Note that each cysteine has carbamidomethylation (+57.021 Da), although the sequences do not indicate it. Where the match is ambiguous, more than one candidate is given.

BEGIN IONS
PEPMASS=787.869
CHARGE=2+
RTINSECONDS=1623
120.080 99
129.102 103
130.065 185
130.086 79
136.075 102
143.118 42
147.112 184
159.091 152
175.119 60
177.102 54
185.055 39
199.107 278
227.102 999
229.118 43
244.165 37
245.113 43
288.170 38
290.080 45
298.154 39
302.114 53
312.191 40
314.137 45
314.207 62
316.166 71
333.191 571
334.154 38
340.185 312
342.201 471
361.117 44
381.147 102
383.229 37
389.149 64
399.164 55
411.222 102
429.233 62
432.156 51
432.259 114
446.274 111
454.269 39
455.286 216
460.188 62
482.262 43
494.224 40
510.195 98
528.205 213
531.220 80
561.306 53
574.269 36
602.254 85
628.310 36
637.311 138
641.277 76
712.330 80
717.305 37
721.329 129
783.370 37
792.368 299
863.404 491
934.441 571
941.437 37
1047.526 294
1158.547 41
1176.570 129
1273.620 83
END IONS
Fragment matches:
mz,ion
129.10,y1-H2O
130.09,y1-NH3
147.11,y1
159.09,immonium W
199.11,PE-CO internal
227.10,PE internal
229.12,EV internal
290.08,CE internal
302.11,b2
316.17,y2-NH3
333.19,y2
340.19,PEL internal
361.12,ACE internal
389.15,CEV internal
399.16,b3
411.22,PELA internal
432.16,AACE internal
432.26,y3
482.26,PELAA internal
510.20,b4-H2O
528.21,b4
561.31,y4
628.31,y11-H2O²⁺
637.31,y11²⁺
712.33,b6
721.33,y5
783.37,b7
792.37,y6
863.40,y7
934.44,y8
1047.53,y9
1158.55,y10-H2O
1176.57,y10
1273.62,y11
Top candidate: (+27.99)-WSPELAAACEVWK [very likely]
Modifications: formylation on the N-terminus | Elemental formula: C72H103N17O21S | Monoisotopic mass: 1573.7235 Da | Bonds covered: 11 of 12 | Species: Arabidopsis thaliana | Residues whose order the peaks leave open: W1-S2

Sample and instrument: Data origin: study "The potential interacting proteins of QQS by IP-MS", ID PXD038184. The biological source of the sample is Arabidopsis thaliana. Experimental condition: material: anthers; time: flower stage 12-15; extract: immunoprecipitate. Proteolysis was carried out with trypsin. Acquired on LTQ with HCD.